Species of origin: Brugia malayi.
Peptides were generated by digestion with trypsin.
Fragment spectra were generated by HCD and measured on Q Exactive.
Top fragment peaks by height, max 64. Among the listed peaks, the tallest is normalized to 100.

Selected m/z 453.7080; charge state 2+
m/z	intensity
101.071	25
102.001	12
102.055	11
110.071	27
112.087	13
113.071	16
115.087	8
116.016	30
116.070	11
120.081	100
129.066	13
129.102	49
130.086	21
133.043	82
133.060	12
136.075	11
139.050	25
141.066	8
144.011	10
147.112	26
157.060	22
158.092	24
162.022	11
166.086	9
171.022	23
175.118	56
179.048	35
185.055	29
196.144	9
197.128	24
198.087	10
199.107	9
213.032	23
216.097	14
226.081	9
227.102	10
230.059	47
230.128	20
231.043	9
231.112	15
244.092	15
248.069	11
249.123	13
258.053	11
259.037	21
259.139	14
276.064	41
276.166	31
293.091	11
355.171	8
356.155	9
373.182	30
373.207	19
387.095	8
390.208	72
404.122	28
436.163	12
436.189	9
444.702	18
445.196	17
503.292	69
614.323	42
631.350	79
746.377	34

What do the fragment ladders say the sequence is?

Converting the precursor at m/z 453.7080 (2+) to neutral mass gives 905.401 Da.

The y-ion series, read from the C-terminus, with a start of 19.018 (water plus a proton):
y1 175.118: +156.100 = R
y2 276.166: +101.048 = T
y3 390.208: +114.042 = N
y4 503.292: +113.084 = L/I
y5 631.350: +128.058 = Q
y6 746.377: +115.027 = D
Delta mass, final y ion to intact peptide (MH+): 160.03 = C(+57.02)

b-ion series, N-terminus onward, starting at 1.007 (a proton):
b2 276.064: +275.057 = a gap, perhaps C(+57.02) + D
b3 404.122: +128.058 = Q

So the match is C(cam)DQLNTR, and its mass works out to 905.403 Da. The steps do not tell L from I, so the letters chosen there are not shown by the ladders.

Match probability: 99%
Identified fragments:
101.07 imm Q
112.09 imm R-NH3
133.04 a1
158.09 y1-NH3
175.12 y1
198.09 NT-H2O internal
216.10 NT internal
244.09 DQ internal
248.07 a2
258.05 b2-H2O
259.14 y2-NH3
276.06 b2
276.17 y2
373.18 y3-NH3
387.10 b3-NH3
390.21 y3
404.12 b3
444.70 prec-H2O^2
445.20 prec-NH3^2
503.29 y4
614.32 y5-NH3
631.35 y5
746.38 y6